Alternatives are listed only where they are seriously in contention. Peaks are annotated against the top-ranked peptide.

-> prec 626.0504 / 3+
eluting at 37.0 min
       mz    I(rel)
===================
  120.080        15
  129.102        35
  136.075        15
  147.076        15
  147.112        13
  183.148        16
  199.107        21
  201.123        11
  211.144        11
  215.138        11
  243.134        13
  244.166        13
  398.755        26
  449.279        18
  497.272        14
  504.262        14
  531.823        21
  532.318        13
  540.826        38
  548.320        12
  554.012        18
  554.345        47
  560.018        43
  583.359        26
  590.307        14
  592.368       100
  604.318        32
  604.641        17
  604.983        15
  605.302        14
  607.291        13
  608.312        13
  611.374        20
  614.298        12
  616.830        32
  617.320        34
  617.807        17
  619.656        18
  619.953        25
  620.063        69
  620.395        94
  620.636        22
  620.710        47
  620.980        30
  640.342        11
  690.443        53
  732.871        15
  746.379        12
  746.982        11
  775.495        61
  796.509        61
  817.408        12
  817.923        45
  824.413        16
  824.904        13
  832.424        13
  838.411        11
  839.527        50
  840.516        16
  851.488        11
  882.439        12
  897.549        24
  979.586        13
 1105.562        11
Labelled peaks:
- 147.112: y1
- 796.509: y7
- 398.755: y7²⁺
- 897.549: y8
- 449.279: y8²⁺
- 690.443: y13²⁺
- 746.982: y14²⁺
- 775.495: y15²⁺
- 839.527: y16²⁺
- 560.018: y16³⁺
- 592.368: y17³⁺
- 199.107: b2
- 497.272: b5
- 851.488: b9
- 979.586: b10
- 540.826: b11²⁺
- 129.102: y1-H2O
- 531.823: b11-H2O²⁺
- 532.318: b11-NH3²⁺
Proposed sequence: TPQGIGLLAKTPLSRPVK
Assignment confidence: 90%
Modified residues: none
Molecular formula: C85H150N24O23
Intensity explained: 39%
Cleavages seen: 9 of 17
Measured neutral mass: 1875.129 Da

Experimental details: Sample conditions: run type: standard. Ions fragmented via HCD. Material: synthetic peptides.